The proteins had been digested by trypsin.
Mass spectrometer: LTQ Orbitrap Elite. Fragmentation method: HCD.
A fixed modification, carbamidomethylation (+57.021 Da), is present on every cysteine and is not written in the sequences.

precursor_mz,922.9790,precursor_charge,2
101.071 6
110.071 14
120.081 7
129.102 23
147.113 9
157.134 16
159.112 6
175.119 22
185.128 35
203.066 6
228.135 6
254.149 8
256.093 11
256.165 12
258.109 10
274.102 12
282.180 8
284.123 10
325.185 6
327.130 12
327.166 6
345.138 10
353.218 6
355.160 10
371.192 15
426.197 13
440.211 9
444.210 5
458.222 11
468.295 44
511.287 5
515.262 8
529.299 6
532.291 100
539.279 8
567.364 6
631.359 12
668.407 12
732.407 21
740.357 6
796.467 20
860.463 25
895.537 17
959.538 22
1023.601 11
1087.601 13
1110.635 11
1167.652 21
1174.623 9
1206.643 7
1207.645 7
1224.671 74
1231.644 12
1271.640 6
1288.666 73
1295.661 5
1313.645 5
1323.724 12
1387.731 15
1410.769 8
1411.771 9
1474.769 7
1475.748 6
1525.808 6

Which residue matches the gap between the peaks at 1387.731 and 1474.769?
It works out to 87.038, which fits serine (S) (residue mass 87.032).

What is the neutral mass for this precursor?
Neutral mass = 2 × (m/z − 1.00728) = 1843.943 Da.

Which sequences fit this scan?
LAADSVGGSQVQTVPM[Oxidation]IR
Estimated probability: 0.98

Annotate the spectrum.
532.29 [y4], 1224.67 [y12-CH4SO], 1288.67 [y12], 468.30 [y4-CH4SO], 185.13 [b2], 860.46 [y7], 959.54 [y8], 175.12 [y1], 732.41 [y6], 1167.65 [y11-CH4SO], 796.47 [y7-CH4SO], 895.54 [y8-CH4SO], 157.13 [a2], 371.19 [b4], 1387.73 [y13], 1087.60 [y9], 256.17 [b3], 1231.64 [y11], 274.10 [int ADS], 668.41 [y6-CH4SO], 631.36 [y5], 458.22 [b5], 256.09 [int ADS-H2O], 258.11 [int AAD], 345.14 [int AADS], 440.21 [b5-H2O], 1174.62 [y10], 1411.77 [y14-CH4SO M+1], 515.26 [y4-NH3], 1410.77 [y14-CH4SO], 539.28 [b6-H2O], 1474.77 [y14], 1271.64 [y12-NH3], 101.07 [imm(Q)], 228.14 [int QV], 740.36 [b9-H2O], 567.36 [y5-CH4SO], 203.07 [int DS], 1295.66 [b14-H2O]

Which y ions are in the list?
y1, y4, y5, y6, y7, y8, y9, y10, y11, y12, y13 and y14.